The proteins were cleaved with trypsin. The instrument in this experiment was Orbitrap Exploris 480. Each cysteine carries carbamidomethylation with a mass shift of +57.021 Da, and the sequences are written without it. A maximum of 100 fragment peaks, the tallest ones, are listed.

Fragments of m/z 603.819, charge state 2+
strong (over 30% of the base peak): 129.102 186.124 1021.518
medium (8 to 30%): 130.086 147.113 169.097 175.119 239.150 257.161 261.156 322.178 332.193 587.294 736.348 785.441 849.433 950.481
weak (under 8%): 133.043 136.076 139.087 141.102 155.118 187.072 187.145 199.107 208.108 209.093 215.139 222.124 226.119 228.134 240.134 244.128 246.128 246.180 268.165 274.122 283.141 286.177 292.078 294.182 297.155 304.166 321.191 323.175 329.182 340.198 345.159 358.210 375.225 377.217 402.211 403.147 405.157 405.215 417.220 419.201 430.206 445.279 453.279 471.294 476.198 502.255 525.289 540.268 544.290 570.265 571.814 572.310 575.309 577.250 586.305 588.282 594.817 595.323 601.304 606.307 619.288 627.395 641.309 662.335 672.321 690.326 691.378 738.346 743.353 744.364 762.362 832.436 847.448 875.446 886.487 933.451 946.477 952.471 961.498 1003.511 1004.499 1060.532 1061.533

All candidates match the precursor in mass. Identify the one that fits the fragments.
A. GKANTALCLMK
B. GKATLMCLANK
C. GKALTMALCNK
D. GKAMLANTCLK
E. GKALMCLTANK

Candidate B: GKATLMCLANK. In terms of matched b and y ions, the counts are 7 for A, 17 for B, 12 for C, 7 for D and 12 for E.

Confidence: 99%
Fragment ions:
| m/z | ion |
|---|---|
| 129.10 | y1-H2O+ |
| 186.12 | b2+ |
| 1021.52 | y9+ |
| 950.48 | y8+ |
| 736.35 | y6+ |
| 147.11 | y1+ |
| 849.43 | y7+ |
| 239.15 | b3-H2O+ |
| 257.16 | b3+ |
| 261.16 | y2+ |
| 130.09 | y1-NH3+ |
| 332.19 | y3+ |
| 169.10 | b2-NH3+ |
| 445.28 | y4+ |
| 594.82 | parent-H2O++ |
| 358.21 | b4+ |
| 1004.50 | y9-NH3+ |
| 268.17 | ATL-H2O internal |
| 1003.51 | y9-H2O+ |
| 575.31 | y10++ |
| 244.13 | y2-NH3+ |
| 471.29 | b5+ |
| 453.28 | b5-H2O+ |
| 875.45 | b8+ |
| 762.36 | b7+ |
| 345.16 | CLA internal |
| 476.20 | MCLA internal |
| 933.45 | y8-NH3+ |
| 292.08 | MC internal |
| 274.12 | CL internal |
| 946.48 | b9+ |
| 240.13 | b3-NH3+ |
| 1060.53 | b10+ |
| 340.20 | b4-H2O+ |
| 588.28 | y5-NH3+ |
| 417.22 | ATLM internal |
| 286.18 | ATL internal |
| 246.13 | CL-CO internal |
| 847.45 | a8+ |
| 133.04 | imm(C(cam)) |
| 187.15 | TL-CO internal |
| 502.26 | y9-H2O++ |
| 215.14 | TL internal |